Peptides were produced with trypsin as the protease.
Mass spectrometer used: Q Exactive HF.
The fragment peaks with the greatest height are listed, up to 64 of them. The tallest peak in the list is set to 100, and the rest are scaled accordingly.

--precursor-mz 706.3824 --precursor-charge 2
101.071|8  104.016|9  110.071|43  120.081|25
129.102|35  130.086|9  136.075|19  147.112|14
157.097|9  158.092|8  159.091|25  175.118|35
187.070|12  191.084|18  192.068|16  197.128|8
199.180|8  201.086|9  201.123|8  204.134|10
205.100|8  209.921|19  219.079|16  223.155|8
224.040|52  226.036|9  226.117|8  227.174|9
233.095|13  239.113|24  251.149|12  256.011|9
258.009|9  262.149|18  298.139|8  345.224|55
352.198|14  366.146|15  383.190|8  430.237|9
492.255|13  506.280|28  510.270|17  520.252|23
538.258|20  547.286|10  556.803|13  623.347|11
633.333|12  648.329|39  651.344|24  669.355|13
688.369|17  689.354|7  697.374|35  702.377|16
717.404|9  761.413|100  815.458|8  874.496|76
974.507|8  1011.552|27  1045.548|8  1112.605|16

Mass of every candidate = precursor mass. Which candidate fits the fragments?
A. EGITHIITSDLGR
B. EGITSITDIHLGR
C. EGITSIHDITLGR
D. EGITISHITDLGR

A

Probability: 99%
Peak identities: y1 175.12, y3 345.22, y5 547.29, y6 648.33, y7 761.41, y8 874.50, y9 1011.55, y9++ 506.28, y10 1112.61, y10++ 556.80, b2 187.07, b5 538.26, b6 651.34, y1-NH3 158.09, b4-H2O 383.19, b5-H2O 520.25, b6-H2O 633.33, a6 623.35, p-H2O++ 697.37, int II-CO 199.18, int HI-CO 223.16, int II 227.17, int TH 239.11, int HI 251.15, int ITH 352.20, imm. H 110.07